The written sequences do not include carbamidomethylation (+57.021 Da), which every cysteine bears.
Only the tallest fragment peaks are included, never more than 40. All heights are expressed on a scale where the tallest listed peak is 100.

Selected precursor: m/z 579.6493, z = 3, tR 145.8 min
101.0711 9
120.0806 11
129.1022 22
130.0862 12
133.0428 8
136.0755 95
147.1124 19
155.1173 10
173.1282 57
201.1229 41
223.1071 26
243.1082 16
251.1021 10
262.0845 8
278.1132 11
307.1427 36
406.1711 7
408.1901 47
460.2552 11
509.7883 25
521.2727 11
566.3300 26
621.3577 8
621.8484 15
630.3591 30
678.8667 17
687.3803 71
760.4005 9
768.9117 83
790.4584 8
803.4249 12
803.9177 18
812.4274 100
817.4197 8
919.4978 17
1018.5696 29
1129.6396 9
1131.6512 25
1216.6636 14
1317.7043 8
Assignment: LSYNQLVERIITCK
Chance of being right: 99%
Mods: only the fixed ones
Formula: C76H129N21O23S
Monoisotopic mass: 1735.9291 Da
Cleavages seen: 12 of 13
Taxon: Homo sapiens
Precursor neutral mass: 1735.926 Da
Stretches of unproven order: R9-I10
Marked peaks:
101.0711 imm(Q)
129.1022 y1-H2O
130.0862 y1-NH3
133.0428 imm(C(cam))
136.0755 imm(Y)
147.1124 y1
173.1282 a2
201.1229 b2
223.1071 internal SY-CO
243.1082 internal NQ
251.1021 internal SY
262.0845 internal TC
278.1132 internal YN
307.1427 y2
406.1711 internal YNQ
408.1901 y3
460.2552 y7²⁺
509.7883 y8²⁺
521.2727 y4
566.3300 y9²⁺
621.3577 y10-H2O²⁺
621.8484 y10-NH3²⁺
630.3591 y10²⁺
678.8667 y11-NH3²⁺
687.3803 y11²⁺
760.4005 y12-NH3²⁺
768.9117 y12²⁺
790.4584 y6
803.4249 y13-H2O²⁺
803.9177 y13-NH3²⁺
812.4274 y13²⁺
919.4978 y7
1018.5696 y8
1131.6512 y9
1216.6636 b10

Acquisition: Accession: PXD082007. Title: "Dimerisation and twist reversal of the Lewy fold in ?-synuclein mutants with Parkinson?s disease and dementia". The sample originates from Homo sapiens. Sample conditions: material: brain; extract: sarkosyl-insoluble fraction; method: label-free LC-MS/MS, Q Exactive Plus. Proteins were subjected to digestion with trypsin. For these spectra the fragmentation method was HCD.